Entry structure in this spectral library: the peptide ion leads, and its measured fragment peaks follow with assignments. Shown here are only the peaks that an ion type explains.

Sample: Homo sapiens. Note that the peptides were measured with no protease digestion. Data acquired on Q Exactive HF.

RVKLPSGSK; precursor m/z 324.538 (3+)
497.353,27 b4
479.345,12 b4-H2O
475.251,100 y5
469.361,24 a4
457.239,11 y5-H2O
384.272,94 b3
378.199,62 y4
367.245,9 b3-NH3
291.165,18 y3
256.176,16 b2
234.145,10 y2
185.092,11 int PS
147.112,16 y1
130.086,14 y1-NH3
129.103,61 y1-H2O
86.097,99 imm(L/I)
84.081,73 imm(K-NH3)
72.081,12 imm(V)
70.066,94 imm(P)
Posterior probability: 99%

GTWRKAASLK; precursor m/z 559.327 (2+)
1117.652,98 prec
971.540,32 b9
943.547,26 a9
858.456,17 b8
840.443,8 b8-H2O
771.428,14 b7
700.386,9 b6
629.351,4 b5
501.256,5 b4
347.229,5 y3
260.197,11 y2
159.077,5 b2
147.113,41 y1
131.082,4 a2
130.086,27 y1-NH3
129.102,100 y1-H2O
86.097,17 imm(L/I)
84.081,71 imm(K-NH3)
Posterior probability: 99%

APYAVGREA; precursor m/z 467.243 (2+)
765.390,44 y7
602.326,73 y6
531.288,44 y5
432.220,31 y4
431.724,12 y8^2
431.228,5 int PYAV
403.198,9 b4
375.202,6 y3
332.160,19 b3
261.124,17 int PY
235.108,5 int YA
233.128,28 int PY-CO
207.113,8 int YA-CO
169.097,36 b2
141.102,48 a2
136.076,35 imm(Y)
84.045,10 imm(E-H2O)
72.081,15 imm(V)
70.066,100 imm(P)
Posterior probability: 99%

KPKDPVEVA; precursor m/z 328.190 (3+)
794.443,6 b7
665.400,5 b6
226.155,5 b2
90.056,54 y1
84.081,86 imm(K-NH3)
72.082,100 imm(V)
70.066,39 imm(P)
Posterior probability: 99%